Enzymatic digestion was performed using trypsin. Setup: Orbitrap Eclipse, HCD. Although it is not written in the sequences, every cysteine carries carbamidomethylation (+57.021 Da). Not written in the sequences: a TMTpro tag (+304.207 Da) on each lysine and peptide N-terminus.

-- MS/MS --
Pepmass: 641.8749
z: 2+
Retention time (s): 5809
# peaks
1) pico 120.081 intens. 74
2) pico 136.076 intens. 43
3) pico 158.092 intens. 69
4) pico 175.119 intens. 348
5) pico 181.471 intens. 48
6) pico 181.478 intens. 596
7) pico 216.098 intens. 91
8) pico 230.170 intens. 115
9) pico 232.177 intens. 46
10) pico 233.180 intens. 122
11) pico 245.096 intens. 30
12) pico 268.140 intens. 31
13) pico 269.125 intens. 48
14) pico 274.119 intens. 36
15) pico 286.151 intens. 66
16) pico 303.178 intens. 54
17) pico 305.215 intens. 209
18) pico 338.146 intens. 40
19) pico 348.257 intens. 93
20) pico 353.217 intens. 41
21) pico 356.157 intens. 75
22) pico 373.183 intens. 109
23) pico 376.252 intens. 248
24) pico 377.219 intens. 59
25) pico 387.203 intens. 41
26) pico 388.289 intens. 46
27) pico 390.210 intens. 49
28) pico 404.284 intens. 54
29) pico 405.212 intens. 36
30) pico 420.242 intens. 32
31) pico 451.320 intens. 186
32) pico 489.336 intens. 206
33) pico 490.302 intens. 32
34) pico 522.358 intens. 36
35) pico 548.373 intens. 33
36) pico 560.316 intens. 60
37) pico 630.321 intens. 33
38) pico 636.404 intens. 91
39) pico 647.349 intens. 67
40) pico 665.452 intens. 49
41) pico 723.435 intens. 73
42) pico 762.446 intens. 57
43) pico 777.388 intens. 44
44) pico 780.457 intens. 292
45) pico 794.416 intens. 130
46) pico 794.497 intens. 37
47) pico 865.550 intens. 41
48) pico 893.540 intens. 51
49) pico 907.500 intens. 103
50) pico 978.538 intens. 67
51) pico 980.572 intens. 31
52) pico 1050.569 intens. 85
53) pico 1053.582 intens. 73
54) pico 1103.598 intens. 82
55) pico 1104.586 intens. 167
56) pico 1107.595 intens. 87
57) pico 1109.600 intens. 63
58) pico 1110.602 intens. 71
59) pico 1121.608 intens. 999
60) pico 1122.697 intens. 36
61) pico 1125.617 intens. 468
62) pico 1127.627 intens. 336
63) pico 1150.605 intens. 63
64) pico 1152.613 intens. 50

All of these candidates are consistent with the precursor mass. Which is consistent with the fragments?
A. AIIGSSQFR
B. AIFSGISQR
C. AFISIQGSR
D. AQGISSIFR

Option B. Matched b and y ion counts: 5 for A, 14 for B, 7 for C and 3 for D.

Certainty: 0.99
Peaks accounted for: imm F at 120.081; y1-NH3 at 158.092; y1 at 175.119; y2-NH3 at 286.151; y2 at 303.178; intact tag at 305.215; a1 at 348.257; y3-NH3 at 373.183; b1 at 376.252; y3 at 390.210; int(IFSG) at 405.212; b2 at 489.336; y5 at 560.316; y6-NH3 at 630.321; b3 at 636.404; y6 at 647.349; b4 at 723.435; b5-H2O at 762.446; y7-NH3 at 777.388; b5 at 780.457; y7 at 794.416; a6 at 865.550; b6 at 893.540; y8 at 907.500; b7 at 980.572